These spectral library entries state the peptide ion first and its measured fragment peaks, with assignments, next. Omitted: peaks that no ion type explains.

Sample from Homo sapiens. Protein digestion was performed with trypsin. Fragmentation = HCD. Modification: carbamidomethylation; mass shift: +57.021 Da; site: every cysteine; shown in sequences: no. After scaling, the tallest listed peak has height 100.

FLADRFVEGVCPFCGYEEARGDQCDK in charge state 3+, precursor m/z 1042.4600
101.072/12.0% immonium Q | 102.055/11.3% immonium E | 120.081/79.0% immonium F | 129.102/100.0% y1-H2O | 130.086/33.7% y1-NH3 |
133.043/59.6% immonium C(cam) | 136.075/52.7% immonium Y | 147.113/52.3% y1 | 157.133/9.6% int. LA-CO | 185.129/9.7% int. LA |
217.134/23.8% int. PF-CO | 233.165/29.8% a2 | 245.128/12.5% int. PF | 261.157/9.8% b2 | 405.158/26.5% int. CPF |
422.169/10.2% y3 | 603.325/10.1% b5 | 714.292/10.2% y12^2 | 750.381/24.1% b6 | 794.311/13.5% y13^2 |
849.460/29.8% b7 | 916.364/26.1% y15^2 | 949.420/9.7% y8 | 978.499/33.3% b8 | 1035.526/48.4% b9 |
1134.586/60.8% b10 | 1266.621/24.7% a11 | 1288.565/12.9% b22^2 | 1289.068/30.3% b22^2+i | 1294.615/34.6% b11 |
1427.587/25.4% y12 | 1587.615/24.0% y13 | 1831.733/12.1% y15
Certainty: 0.99